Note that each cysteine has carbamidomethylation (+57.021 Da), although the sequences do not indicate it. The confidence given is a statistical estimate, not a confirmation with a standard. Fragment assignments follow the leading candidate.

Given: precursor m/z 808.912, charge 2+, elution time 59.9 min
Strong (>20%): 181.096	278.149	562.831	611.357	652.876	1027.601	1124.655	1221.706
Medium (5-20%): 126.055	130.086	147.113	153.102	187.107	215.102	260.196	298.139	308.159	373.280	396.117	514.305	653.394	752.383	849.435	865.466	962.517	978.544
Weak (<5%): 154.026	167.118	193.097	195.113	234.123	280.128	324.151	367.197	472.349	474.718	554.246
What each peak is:
130.086: y1-NH3+
147.113: y1+
167.118: int PP-CO
187.107: a2+
195.113: int PP
215.102: b2+
260.196: y2+
298.139: b3-H3PO4+
373.280: y3+
396.117: b3+
472.349: y4+
514.305: y9++
554.246: int PPETE
562.831: y10++
611.357: y11++
652.876: y12-H3PO4++
1027.601: y9+
1124.655: y10+
1221.706: y11+
Proposed sequence: DVT(+79.97)PPPETEVVLIK - confident
Modifications: phosphorylation on T3
Elemental formula: C70H118N15O26P
Monoisotopic mass: 1615.8110 Da
Source protein: Microtubule-associated protein 4 (MAP4, P27816)
Protein's organism: Homo sapiens

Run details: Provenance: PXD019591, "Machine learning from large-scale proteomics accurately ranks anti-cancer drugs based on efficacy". The sample under study is from Homo sapiens. Experimental condition: material: cancer cell line. Digestion: trypsin. Measured on Q Exactive Plus.